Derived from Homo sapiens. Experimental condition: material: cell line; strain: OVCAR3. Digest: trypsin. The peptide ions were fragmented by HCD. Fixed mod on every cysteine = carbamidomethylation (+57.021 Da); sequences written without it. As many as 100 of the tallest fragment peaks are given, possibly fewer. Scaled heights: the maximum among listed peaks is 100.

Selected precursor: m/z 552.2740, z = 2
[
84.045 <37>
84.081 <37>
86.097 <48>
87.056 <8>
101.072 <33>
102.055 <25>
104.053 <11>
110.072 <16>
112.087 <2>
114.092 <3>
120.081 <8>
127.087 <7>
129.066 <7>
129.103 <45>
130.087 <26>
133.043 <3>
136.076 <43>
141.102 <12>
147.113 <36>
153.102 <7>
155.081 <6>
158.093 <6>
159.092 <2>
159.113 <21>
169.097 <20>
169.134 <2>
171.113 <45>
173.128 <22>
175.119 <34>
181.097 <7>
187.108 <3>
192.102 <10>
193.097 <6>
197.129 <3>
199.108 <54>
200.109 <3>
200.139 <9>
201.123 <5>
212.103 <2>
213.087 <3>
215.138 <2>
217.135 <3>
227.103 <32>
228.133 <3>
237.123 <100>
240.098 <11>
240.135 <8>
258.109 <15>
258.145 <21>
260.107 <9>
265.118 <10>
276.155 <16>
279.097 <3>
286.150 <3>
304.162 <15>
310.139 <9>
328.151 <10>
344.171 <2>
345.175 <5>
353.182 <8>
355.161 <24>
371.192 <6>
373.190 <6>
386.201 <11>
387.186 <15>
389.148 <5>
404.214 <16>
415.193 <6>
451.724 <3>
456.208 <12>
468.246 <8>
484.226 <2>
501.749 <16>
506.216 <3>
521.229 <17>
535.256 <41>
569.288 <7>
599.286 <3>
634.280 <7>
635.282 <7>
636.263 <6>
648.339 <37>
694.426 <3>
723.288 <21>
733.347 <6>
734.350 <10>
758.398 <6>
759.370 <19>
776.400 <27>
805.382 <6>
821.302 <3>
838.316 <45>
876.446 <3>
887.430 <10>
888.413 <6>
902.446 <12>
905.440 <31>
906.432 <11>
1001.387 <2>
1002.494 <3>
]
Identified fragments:
mz,ion
84.045,imm E-H2O
84.081,imm K-NH3
86.097,imm L/I
101.072,imm Q
102.055,imm E
104.053,imm M
129.103,y1-H2O
130.087,y1-NH3
147.113,y1
171.113,a2
181.097,b2-H2O
199.108,b2
200.109,b2 iso1
258.145,y2-H2O
276.155,y2
310.139,b3-H2O
328.151,b3
353.182,EQI-H2O internal
355.161,PEQ internal
371.192,EQI internal
373.190,QIM internal
386.201,y3-H2O
387.186,y3-NH3
389.148,MQE internal
404.214,y3
456.208,b4
468.246,PEQI internal
501.749,y8++
535.256,y4
569.288,b5
599.286,PEQIM internal
648.339,y5
759.370,y6-NH3
776.400,y6
887.430,y7-H2O
888.413,y7-NH3
905.440,y7
1002.494,y8
Top hit: TPEQIMQEK
Assignment confidence: 0.99
Error: +0.5 ppm
Protein's organism: Homo sapiens
Stretches of unproven order: none